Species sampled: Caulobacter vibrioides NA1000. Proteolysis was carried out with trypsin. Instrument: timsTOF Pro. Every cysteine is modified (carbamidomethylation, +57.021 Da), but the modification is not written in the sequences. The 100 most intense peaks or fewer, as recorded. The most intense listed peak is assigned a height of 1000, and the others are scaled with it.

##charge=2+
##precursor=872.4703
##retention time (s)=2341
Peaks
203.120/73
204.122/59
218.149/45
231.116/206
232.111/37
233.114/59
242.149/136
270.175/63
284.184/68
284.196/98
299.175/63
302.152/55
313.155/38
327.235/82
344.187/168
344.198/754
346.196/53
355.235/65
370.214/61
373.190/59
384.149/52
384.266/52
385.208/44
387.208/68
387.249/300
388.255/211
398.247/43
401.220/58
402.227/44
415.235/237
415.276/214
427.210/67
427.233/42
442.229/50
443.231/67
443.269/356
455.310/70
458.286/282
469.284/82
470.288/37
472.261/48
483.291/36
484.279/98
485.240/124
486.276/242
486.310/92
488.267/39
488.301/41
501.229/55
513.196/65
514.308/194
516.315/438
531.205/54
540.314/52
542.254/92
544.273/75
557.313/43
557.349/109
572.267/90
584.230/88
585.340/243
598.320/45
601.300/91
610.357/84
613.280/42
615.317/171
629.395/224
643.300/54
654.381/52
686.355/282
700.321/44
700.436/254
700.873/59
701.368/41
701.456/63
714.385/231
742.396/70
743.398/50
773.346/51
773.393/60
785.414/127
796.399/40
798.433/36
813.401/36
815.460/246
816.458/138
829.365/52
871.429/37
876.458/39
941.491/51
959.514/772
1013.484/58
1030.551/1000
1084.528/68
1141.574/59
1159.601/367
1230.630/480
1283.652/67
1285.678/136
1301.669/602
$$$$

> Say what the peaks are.
218.15 = y2, 516.32 = y6, 629.40 = y7, 700.44 = y8, 815.46 = y9, 959.51 = y11, 1030.55 = y12, 1159.60 = y13, 1230.63 = y14, 1301.67 = y15, 700.87 = y16^2, 231.12 = b2, 344.20 = b3, 443.27 = b4, 514.31 = b5, 585.34 = b6, 714.39 = b7, 785.41 = b8, 798.43 = y9-17, 941.49 = y11-18, 1141.57 = y13-18, 1283.65 = y15-18, 203.12 = a2, 415.28 = a4, 486.31 = a5, 557.35 = a6, 242.15 = int VAA, 284.20 = int LVA, 355.24 = int LVAA, 415.24 = int MLVA, 816.46 = y9 isotope

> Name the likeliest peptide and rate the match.
VMLVAAEASGDALGAGLAK (firm, 99%)